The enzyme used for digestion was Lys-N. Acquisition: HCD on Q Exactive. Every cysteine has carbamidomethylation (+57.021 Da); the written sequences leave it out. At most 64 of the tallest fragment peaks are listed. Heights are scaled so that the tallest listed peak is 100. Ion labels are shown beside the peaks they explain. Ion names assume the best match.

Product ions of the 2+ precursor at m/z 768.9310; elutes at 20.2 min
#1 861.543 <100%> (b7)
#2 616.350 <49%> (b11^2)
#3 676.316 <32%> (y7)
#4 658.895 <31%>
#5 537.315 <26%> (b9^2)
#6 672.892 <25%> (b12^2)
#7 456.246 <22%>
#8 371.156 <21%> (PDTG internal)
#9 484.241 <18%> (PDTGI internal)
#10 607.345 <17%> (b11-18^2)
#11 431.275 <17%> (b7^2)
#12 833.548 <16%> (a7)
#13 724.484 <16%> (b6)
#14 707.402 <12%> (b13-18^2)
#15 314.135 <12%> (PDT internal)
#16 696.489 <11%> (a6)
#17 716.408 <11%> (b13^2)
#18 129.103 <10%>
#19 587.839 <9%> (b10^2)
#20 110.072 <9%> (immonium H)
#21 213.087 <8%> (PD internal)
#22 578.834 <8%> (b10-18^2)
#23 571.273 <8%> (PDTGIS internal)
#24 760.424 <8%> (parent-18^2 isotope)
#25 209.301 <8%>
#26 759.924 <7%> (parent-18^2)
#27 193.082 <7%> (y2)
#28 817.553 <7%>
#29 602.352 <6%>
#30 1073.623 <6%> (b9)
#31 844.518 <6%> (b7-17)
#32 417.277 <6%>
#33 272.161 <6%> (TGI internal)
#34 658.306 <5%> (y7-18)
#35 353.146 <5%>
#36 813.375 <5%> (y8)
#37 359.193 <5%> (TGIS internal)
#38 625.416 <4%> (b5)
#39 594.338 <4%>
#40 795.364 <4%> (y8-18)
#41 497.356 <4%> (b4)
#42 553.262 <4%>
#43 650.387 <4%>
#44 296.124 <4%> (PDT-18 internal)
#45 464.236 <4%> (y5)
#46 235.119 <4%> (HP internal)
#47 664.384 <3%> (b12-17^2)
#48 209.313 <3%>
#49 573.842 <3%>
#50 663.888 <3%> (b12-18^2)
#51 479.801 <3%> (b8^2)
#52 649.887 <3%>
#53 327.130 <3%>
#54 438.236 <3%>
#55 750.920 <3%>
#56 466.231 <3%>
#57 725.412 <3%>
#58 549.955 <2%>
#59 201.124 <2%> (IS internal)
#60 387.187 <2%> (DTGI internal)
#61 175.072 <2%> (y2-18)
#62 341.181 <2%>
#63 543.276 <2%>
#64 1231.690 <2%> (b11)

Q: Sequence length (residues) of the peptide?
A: Peptide length = 14 residues.

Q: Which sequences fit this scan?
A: KVLRQVHPDTGISS (99%)

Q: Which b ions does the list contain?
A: b4, b5, b6, b7, b8, b9, b10, b11, b12 and b13.

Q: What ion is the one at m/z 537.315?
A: Ion b9^2 is the peak at m/z 537.315: the first 9 residues (KVLRQVHPD), charge 2+.

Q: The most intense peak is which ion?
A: What appears at m/z 861.543 is b7, namely the first 7 residues (KVLRQVH), charge 1+.